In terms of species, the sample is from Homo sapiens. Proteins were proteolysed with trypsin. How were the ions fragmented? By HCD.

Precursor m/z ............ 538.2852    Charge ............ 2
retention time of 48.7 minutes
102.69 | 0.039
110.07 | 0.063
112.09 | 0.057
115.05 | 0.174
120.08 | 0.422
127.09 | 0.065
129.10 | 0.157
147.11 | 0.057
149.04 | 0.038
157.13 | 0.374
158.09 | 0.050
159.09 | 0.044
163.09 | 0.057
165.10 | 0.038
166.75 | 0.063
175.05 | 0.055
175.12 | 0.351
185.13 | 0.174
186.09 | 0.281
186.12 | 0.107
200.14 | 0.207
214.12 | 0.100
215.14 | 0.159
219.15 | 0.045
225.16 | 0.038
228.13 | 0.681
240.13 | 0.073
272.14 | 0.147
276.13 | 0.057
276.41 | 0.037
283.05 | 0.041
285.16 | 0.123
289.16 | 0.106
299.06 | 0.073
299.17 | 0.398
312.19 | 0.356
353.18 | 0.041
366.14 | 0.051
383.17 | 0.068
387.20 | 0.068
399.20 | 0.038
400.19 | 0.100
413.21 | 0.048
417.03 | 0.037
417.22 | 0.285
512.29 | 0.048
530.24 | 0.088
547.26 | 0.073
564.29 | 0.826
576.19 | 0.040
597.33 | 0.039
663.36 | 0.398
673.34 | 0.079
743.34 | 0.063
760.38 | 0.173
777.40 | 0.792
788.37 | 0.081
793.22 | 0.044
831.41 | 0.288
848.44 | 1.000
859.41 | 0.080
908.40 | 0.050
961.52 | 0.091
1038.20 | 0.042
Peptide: (carb)-AIANVFQNR (99%)
Theoretical neutral mass: 1074.5570 Da | Bond coverage: 8 of 8 | From protein: Protein furry homolog-like (FRYL, O94915) | Protein positions: 1191-1199 | Residues whose order the peaks leave open: none
Peak labels: 112.09 (immonium R-NH3); 115.05 (b(1)); 120.08 (immonium F); 157.13 (IA-CO internal); 158.09 (y(1)-NH3); 175.12 (y(1)); 185.13 (IA internal); 186.09 (AN internal); 186.12 (NV-CO internal); 200.14 (a(2)); 214.12 (NV internal); 228.13 (b(2)); 272.14 (y(2)-NH3); 276.13 (FQ internal); 285.16 (ANV internal); 289.16 (y(2)); 299.17 (b(3)); 400.19 (y(3)-NH3); 413.21 (b(4)); 417.22 (y(3)); 512.29 (b(5)); 547.26 (y(4)-NH3); 564.29 (y(4)); 663.36 (y(5)); 760.38 (y(6)-NH3); 777.40 (y(6)); 831.41 (y(7)-NH3); 848.44 (y(7)); 961.52 (y(8))